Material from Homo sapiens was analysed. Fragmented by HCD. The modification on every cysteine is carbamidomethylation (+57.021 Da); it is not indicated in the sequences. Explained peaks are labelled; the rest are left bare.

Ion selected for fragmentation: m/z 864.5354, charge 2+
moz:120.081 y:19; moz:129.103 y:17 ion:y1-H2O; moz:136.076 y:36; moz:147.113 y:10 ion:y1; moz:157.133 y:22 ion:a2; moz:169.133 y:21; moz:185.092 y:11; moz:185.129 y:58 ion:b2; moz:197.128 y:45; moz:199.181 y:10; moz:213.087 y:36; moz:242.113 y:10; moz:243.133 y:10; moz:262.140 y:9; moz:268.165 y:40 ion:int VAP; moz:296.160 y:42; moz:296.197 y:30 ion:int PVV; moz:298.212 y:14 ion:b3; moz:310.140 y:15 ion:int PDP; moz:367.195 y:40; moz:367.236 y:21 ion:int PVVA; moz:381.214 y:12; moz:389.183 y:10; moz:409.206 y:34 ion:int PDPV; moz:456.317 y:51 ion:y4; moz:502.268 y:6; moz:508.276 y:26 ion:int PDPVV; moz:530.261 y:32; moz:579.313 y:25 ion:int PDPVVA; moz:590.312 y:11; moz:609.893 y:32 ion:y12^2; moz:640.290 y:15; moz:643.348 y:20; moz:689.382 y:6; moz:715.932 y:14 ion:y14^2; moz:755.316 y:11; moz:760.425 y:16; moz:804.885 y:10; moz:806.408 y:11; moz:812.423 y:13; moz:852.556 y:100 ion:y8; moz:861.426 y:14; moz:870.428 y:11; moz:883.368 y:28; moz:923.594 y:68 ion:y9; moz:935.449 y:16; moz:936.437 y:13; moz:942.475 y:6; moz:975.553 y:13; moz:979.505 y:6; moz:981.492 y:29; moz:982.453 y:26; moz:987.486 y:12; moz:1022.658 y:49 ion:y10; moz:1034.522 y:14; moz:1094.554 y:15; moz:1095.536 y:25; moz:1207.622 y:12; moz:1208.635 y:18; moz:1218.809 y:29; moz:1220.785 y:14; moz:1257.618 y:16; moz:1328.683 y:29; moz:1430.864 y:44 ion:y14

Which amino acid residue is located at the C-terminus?
Residue: lysine (K).

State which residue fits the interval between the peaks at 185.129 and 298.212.
The gap equals 113.083 and corresponds to leucine or isoleucine (L/I), which has a residue mass of 113.084.

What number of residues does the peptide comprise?
17 residues long.

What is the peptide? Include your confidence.
  AIIPDPVVAPSIVPVLK: 0.99

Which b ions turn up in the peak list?
b2 and b3.

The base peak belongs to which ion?
The ion at m/z 852.556 is y8, corresponding to the last 8 residues (PSIVPVLK), charge 1+.

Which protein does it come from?
Cleavage stimulation factor subunit 3 (CSTF3, Q12996), residues 556 to 572.